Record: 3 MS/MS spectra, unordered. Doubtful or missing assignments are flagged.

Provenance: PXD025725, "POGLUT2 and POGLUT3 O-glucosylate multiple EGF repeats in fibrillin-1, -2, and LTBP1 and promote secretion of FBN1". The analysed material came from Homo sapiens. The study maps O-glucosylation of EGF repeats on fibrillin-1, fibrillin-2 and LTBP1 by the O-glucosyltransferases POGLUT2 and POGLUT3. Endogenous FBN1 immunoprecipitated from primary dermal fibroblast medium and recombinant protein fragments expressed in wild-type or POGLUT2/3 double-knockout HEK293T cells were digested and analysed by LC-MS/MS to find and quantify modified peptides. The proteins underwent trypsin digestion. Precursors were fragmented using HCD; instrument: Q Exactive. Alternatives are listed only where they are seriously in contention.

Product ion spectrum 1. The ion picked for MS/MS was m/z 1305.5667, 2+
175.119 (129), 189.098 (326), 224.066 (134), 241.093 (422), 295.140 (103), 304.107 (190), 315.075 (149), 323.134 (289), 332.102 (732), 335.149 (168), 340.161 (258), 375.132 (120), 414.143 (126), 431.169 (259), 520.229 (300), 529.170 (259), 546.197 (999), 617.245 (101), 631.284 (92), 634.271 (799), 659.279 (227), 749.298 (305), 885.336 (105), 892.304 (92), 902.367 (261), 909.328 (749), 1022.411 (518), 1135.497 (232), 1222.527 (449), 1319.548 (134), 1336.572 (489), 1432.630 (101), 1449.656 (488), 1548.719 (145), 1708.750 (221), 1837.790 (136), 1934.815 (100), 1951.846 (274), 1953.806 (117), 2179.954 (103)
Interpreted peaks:
ion	m/z
y1 +R	175.119
y2 +C[Carbamidomethyl]	335.149
y4 +GQ	520.229
y5 +N	634.271
y6 +D	749.298
y7 +C[Carbamidomethyl]	909.328
y8 +L	1022.411
y9 +L	1135.497
y10 +S	1222.527
y11 +N	1336.572
y12 +L	1449.656
y13 +V	1548.719
y14 +C[Carbamidomethyl]	1708.750
y15 +E	1837.790
y16 +N	1951.846
y18 +DI	2179.954
b2 +[Carbamidomethyl]-NC[Carbamidomethyl]	332.102
b3 +V	431.169
b4 +D	546.197
b5 +I	659.279
b7 +NE	902.367
y5-NH3	617.245
y7-NH3	892.304
y11-NH3	1319.548
y12-NH3	1432.630
y16-NH3	1934.815
b2-NH3	315.075
b3-NH3	414.143
b4-NH3	529.170
b7-NH3	885.336
a2	304.107
a5	631.284
int(C[Carbamidomethyl]VD)	375.132
Potential peptides:
1. [Carbamidomethyl]-NC[Carbamidomethyl]VDINEC[Carbamidomethyl]VLNSLLC[Carbamidomethyl]DNGQC[Carbamidomethyl]R, 70%
Measured neutral mass: 2609.119 Da

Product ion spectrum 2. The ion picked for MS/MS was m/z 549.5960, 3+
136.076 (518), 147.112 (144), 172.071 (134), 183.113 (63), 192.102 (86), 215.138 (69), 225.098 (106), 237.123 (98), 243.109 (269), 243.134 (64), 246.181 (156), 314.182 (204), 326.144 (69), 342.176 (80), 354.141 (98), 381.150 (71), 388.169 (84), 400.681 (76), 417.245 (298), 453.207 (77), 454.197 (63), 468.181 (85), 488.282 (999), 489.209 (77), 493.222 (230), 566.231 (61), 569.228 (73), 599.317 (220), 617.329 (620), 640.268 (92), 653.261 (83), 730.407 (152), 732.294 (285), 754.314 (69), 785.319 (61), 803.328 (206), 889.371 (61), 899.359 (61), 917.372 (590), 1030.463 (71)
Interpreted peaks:
ion	m/z
y1 +K	147.112
y2 +V	246.181
y4 +GN	417.245
y5 +A	488.282
y6 +E	617.329
y7 +L	730.407
b4	489.209
b7 +GAD	732.294
b8 +A	803.328
b9 +N	917.372
b10 +L	1030.463
y6-H2O	599.317
b8-H2O	785.319
b9-H2O	899.359
a2	237.123
int(GN)	172.071
int(LE-CO)	215.138
int(SH)	225.098
int(AGN)	243.109
int(LE)	243.134
int(TSH)	326.144
int(AGNV)	342.176
int(HGAD)	381.150
imm(Y)	136.076
Potential peptides:
1. YTSHGADANLEAGNVK, 99%
Modifications: none
Precursor mass error: -2.1 ppm
Cleavages seen: 9 of 15
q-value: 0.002
Protein match: Fibrillin-1 (FBN1, P35555)
Position in protein: 20-35
Species: Homo sapiens
Measured neutral mass: 1645.766 Da

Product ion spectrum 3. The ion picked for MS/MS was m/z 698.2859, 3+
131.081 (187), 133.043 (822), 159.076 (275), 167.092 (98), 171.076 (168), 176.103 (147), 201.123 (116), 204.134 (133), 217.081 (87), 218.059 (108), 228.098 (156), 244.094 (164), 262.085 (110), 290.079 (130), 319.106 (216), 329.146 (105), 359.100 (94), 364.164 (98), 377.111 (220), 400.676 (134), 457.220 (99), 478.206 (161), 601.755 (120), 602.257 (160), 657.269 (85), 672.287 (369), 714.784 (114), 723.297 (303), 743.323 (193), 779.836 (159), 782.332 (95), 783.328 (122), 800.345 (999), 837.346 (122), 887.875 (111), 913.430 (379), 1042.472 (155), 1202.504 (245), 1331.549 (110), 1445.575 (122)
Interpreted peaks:
ion	m/z
y2 +GK	204.134
y3 +C[Carbamidomethyl]	364.164
y4 +N	478.206
y5 +H[Carbamidomethyl]	672.287
y6 +A	743.323
y7 +G	800.345
y7++	400.676
y8 +I	913.430
y8++	457.220
y9 +E	1042.472
y10 +C[Carbamidomethyl]	1202.504
y10++	601.755
y11 +E	1331.549
y12 +N	1445.575
y12++	723.297
y13++ +I	779.836
y14++ +D	837.346
y15++ +T	887.875
b2 +TG	159.076
b3 +C[Carbamidomethyl]	319.106
y11-H2O++	657.269
y12-NH3++	714.784
a2	131.081
int(TD)	217.081
int(GC[Carbamidomethyl])	218.059
int(NE)	244.094
int(C[Carbamidomethyl]T)	262.085
int(EC[Carbamidomethyl])	290.079
int(C[Carbamidomethyl]TD-H2O)	359.100
int(C[Carbamidomethyl]TD)	377.111
imm(C(cam))	133.043
y10++ 13C	602.257
Potential peptides:
1. TGC[Carbamidomethyl]TDINEC[Carbamidomethyl]EIGAH[Carbamidomethyl]NC[Carbamidomethyl]GK, 90%
Modifications: carbamidomethylation on C3, carbamidomethylation on C9, carbamidomethylation on H14 and carbamidomethylation on C16
Precursor mass error: -2.4 ppm
Cleavages seen: 15 of 17
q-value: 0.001
Protein match: Fibrillin-1 (FBN1, P35555)
Position in protein: 1318-1335
Species: Homo sapiens
Measured neutral mass: 2091.836 Da